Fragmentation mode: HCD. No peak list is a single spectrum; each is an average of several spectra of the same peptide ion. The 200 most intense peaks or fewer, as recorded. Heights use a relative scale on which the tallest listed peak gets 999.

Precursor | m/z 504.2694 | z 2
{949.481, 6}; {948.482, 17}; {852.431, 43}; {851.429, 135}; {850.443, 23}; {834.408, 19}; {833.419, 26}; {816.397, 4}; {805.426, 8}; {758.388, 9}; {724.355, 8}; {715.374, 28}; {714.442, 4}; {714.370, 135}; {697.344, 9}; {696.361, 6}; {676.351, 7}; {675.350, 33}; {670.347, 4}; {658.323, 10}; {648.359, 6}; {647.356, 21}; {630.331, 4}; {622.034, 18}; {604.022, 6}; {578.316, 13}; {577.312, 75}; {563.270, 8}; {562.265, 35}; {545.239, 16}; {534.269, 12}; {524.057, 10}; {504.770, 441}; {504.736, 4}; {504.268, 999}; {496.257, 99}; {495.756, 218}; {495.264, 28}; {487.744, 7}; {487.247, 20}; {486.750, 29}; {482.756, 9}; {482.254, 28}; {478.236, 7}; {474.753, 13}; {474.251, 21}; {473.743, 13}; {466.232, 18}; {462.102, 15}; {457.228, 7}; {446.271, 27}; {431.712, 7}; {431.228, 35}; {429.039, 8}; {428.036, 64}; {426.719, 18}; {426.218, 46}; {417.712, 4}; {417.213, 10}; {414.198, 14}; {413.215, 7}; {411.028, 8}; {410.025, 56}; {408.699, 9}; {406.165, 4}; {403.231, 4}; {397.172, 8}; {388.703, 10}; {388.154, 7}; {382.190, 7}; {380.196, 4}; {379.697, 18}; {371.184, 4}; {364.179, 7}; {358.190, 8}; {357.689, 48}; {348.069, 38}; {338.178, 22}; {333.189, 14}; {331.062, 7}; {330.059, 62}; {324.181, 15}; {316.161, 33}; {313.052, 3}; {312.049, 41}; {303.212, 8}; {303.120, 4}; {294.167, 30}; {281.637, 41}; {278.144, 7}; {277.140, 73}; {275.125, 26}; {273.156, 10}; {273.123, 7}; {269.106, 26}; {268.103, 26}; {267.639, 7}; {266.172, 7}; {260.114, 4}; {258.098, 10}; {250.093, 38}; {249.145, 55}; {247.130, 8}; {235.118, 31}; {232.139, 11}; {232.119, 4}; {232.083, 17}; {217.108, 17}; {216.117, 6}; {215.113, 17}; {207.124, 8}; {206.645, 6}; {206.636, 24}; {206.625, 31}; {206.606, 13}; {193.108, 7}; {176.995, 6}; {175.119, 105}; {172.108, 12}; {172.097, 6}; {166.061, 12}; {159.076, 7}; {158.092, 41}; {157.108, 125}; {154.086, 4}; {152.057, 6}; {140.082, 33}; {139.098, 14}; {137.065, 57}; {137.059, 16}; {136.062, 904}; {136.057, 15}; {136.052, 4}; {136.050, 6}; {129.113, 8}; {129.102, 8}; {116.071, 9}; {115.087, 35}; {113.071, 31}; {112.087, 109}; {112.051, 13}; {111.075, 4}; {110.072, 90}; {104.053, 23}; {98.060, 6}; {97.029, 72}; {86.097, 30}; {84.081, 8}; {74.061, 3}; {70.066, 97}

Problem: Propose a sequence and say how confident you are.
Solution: {"RHHMITGR": "99%"}

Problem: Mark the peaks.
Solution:
ion	m/z
y1	175.119
y2	232.139
y3	333.189
y4	446.271
y5	577.312
y6	714.370
y6²⁺	357.689
y7	851.429
y7²⁺	426.218
b2	294.167
b3	431.228
b4	562.265
b4²⁺	281.637
b5	675.350
b5²⁺	338.178
b6²⁺	388.703
b7	833.419
b7²⁺	417.213
y1-H2O	157.108
y1-NH3	158.092
y2-NH3	215.113
y3-NH3	316.161
y6-H2O	696.361
y6-NH3	697.344
y7-NH3	834.408
b2-NH3	277.140
b3-H2O	413.215
b3-NH3	414.198
b4-NH3	545.239
b4-NH3²⁺	273.123
b5-NH3	658.323
b6-H2O	758.388
b6-H2O²⁺	379.697
b7-NH3	816.397
b7-NH3²⁺	408.699
a1	129.113
a2	266.172
a3	403.231
a4	534.269
a5	647.356
a7	805.426
prec-H2O²⁺	495.264
prec-NH3²⁺	495.756
prec²⁺	504.268
internal HMI	382.190
internal HHM	406.165
T immonium	74.061
L/I immonium	86.097
M immonium	104.053
H immonium	110.072
R-NH3 immonium	112.087
H immonium iso1	111.075
y2-NH3 iso1	216.117
b2-NH3 iso1	278.144
y6²⁺ iso1	358.190
b6-H2O²⁺ iso1	380.196
b7²⁺ iso1	417.712
y7²⁺ iso1	426.719
prec-NH3²⁺ iso1	496.257
prec²⁺ iso1	504.770
b4 iso1	563.270
y5 iso1	578.316
a5 iso1	648.359
b5 iso1	676.351
y6 iso1	715.374
y7 iso1	852.431